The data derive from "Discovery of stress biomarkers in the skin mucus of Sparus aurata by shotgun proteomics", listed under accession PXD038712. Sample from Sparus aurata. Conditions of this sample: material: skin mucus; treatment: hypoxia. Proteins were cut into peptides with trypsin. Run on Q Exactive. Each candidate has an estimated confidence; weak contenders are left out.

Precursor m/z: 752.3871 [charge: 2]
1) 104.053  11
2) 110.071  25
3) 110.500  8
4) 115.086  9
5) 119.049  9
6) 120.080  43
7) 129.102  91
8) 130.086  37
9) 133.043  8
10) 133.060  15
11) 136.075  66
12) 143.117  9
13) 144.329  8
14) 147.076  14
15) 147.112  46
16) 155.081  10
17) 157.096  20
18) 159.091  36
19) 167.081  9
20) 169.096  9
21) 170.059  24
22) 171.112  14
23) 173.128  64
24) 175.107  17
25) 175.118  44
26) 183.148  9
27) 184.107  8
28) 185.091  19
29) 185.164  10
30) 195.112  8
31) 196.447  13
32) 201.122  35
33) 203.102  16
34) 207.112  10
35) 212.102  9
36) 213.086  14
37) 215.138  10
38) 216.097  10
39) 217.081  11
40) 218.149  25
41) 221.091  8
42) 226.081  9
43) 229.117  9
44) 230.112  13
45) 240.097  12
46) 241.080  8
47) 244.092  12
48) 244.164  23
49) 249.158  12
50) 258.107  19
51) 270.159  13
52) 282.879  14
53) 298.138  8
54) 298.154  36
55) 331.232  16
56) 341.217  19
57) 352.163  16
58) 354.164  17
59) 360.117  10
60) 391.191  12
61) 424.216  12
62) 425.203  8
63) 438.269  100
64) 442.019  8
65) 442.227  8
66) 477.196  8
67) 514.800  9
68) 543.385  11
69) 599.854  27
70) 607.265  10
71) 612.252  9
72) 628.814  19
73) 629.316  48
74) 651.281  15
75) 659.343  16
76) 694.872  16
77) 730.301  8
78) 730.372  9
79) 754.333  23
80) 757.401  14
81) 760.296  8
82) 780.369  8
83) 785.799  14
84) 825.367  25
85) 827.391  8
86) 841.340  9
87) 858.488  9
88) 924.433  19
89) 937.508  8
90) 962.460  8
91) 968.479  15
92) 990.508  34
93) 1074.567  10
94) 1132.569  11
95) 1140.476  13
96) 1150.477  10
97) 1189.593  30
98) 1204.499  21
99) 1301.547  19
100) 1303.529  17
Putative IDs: {"WKDSEEADLVLAK": 0.99}
Chemical formula: C67H106N16O23 | Precursor error: -1.3 ppm | Bond coverage: 8 of 12 | Protein's organism: Sparus aurata | Measured neutral mass: 1502.760 Da | Order not shown by the fragments: S4-E5, E6-D8, L9-V10
Annotation: 129.102 is y(1)-H2O+ | 130.086 is y(1)-NH3+ | 147.112 is y(1)+ | 159.091 is imm. W | 201.122 is y(2)-NH3+ | 218.149 is y(2)+ | 298.154 is b(2)-NH3+ | 331.232 is y(3)+ | 543.385 is y(5)+ | 659.343 is y(12)++ | 858.488 is y(8)+ | 1074.567 is y(10)+ | 1189.593 is y(11)+